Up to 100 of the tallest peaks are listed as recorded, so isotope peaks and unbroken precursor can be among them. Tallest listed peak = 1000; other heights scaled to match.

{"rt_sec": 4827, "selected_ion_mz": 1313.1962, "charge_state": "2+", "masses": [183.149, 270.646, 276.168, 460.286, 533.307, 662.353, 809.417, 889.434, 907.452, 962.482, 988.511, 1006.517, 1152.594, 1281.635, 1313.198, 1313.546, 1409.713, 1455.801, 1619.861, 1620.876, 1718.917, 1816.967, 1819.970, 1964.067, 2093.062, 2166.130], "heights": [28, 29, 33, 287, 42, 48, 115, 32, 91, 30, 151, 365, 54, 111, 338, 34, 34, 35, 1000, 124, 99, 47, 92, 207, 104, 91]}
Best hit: KFTGVEGSTVPLKETIESFDAITR, probability 0.90
Formula: C117H189N29O39 | Theoretical neutral mass: 2624.3697 Da | Error: +3.1 ppm | Bond coverage: 11 of 23 | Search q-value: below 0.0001 | Stretches of unproven order: K1-F2, T3-V5, G7-S8, P11-L12, T15-E17, S18-D20, A21-R24
Identified fragments: b2 (276.168) | y4 (460.286) | b5 (533.307) | b6 (662.353) | y7 (809.417) | b9-H2O (889.434) | b9 (907.452) | b10-H2O (988.511) | b10 (1006.517) | y10 (1152.594) | y11 (1281.635) | p++ (1313.198) | y12 (1409.713) | b14-H2O (1455.801) | y14 (1619.861) | y14 isotope (1620.876) | y15 (1718.917) | b17 (1816.967) | y16 (1819.970) | y18 (1964.067) | y19 (2093.062) | b20 (2166.130)

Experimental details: Sample species: Microbacterium sp. Sample conditions: strain: HG3. Digestion of the proteins employed trypsin. Spectra were acquired on Q Exactive HF.